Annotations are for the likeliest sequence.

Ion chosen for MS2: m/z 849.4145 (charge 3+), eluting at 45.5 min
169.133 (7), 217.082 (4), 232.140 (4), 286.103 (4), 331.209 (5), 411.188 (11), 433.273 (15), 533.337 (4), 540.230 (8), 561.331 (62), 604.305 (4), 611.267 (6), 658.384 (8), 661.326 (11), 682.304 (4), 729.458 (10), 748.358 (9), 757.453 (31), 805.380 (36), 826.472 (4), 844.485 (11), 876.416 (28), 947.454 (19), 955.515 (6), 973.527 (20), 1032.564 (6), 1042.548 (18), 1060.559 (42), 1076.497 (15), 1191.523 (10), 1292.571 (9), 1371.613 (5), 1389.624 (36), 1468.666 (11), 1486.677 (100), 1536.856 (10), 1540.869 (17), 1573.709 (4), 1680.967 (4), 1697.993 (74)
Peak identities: [(232.140, "y2"), (331.209, "y3"), (604.305, "y6"), (661.326, "y7"), (748.358, "y8"), (805.380, "y9"), (876.416, "y10"), (947.454, "y11"), (1076.497, "y12"), (1191.523, "y13"), (1292.571, "y14"), (1389.624, "y15"), (1486.677, "y16"), (1573.709, "y17"), (433.273, "b1"), (561.331, "b2"), (658.384, "b3"), (757.453, "b4"), (844.485, "b5"), (973.527, "b6"), (1060.559, "b7"), (1371.613, "y15-H2O"), (1468.666, "y16-H2O"), (826.472, "b5-H2O"), (955.515, "b6-H2O"), (1042.548, "b7-H2O"), (533.337, "a2"), (729.458, "a4"), (1032.564, "a7"), (217.082, "internal SE"), (411.188, "internal ESPP"), (540.230, "internal PPTDE"), (611.267, "internal PPTDEA")]
Proposed sequence: [TMTpro]-QQPVSESPPTDEAAGSGGSEVGR
P(correct): 0.99
Other contenders: none in contention
Mods: a TMTpro tag on the N-terminus
Chemical formula: C98[13C]7H169N29[15N]2O42
Theoretical neutral mass: 2545.2217 Da
Error: -0.0 ppm
Intensity explained: 83%
Bond coverage: 19 of 22
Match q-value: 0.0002
Protein match: Eukaryotic translation initiation factor 3 subunit B (Eif3b, Q4G061)
Residues: 22-44
Taxon: Rattus norvegicus

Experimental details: This one is from Rattus norvegicus. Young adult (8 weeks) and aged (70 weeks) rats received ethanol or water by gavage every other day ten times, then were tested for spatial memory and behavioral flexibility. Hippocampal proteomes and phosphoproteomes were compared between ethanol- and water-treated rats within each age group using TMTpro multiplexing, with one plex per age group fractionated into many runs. The sample: material: hippocampus; time: young adult (8 weeks old at start); tmt mix: ethanol gavage and water gavage rats; fraction: 3. The digest was prepared with trypsin. Recorded on Q Exactive HF.